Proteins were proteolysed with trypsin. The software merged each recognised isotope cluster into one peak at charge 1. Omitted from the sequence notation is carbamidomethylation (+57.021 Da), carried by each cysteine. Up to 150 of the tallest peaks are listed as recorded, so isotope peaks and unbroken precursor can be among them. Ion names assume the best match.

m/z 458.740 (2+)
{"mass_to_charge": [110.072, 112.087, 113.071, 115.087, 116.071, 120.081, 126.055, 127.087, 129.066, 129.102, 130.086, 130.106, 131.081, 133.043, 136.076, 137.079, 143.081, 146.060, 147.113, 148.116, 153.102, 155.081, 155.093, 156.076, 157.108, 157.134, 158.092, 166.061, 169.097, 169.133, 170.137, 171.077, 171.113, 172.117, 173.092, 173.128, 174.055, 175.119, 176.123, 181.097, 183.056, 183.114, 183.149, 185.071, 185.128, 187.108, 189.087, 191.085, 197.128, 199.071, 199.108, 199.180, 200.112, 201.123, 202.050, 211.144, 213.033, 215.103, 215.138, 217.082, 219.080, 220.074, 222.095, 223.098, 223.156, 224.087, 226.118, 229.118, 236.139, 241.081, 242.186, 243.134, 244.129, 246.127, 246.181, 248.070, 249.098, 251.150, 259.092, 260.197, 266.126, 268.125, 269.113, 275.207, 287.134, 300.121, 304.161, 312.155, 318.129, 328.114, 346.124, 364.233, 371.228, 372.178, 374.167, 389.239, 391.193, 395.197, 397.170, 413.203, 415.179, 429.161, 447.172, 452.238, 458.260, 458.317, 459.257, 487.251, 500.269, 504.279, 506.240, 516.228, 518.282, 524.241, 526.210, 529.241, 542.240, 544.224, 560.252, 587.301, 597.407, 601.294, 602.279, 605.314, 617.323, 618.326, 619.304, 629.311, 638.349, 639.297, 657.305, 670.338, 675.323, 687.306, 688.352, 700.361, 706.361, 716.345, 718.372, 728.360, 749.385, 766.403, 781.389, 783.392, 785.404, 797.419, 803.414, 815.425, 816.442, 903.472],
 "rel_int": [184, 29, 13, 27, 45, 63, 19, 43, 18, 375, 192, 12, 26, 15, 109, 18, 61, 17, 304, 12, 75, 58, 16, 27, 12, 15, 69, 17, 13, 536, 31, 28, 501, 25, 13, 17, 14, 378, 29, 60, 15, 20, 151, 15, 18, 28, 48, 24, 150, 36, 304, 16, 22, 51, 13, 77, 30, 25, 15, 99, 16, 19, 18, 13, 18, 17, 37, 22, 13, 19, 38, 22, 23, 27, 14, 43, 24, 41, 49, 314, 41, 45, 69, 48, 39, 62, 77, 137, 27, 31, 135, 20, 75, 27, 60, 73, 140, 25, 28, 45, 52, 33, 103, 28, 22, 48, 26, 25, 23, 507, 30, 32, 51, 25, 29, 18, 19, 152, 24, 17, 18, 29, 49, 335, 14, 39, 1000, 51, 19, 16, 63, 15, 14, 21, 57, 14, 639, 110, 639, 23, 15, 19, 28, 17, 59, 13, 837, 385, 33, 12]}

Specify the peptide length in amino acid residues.
8 amino acid residues.

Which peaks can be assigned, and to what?
mz,ion
175.119,y1
304.161,y2
391.193,y3
504.279,y4
619.304,y5
718.372,y6
815.425,y7
199.108,b2
413.203,b4
157.108,y1-H2O
158.092,y1-NH3
287.134,y2-NH3
374.167,y3-NH3
487.251,y4-NH3
244.129,y4-NH3++
601.294,y5-H2O
602.279,y5-NH3
700.361,y6-H2O
797.419,y7-H2O
181.097,b2-H2O
395.197,b4-H2O
171.113,a2
312.155,PVD internal
112.087,imm(R-NH3)
172.117,a2 isotope
176.123,y1 isotope
200.112,b2 isotope

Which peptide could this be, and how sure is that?
#1 TPVDLSER	99%

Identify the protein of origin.
tRNA (guanine(26)-N(2))-dimethyltransferase (LOC118274247, A0A9R0EPM5, Spodoptera frugiperda), residues 480 to 487 (shared; other genes: 1).

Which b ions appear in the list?
b2 and b4.

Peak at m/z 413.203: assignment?
m/z 413.203 is identified as b4, representing the first 4 residues (TPVD), charge 1+.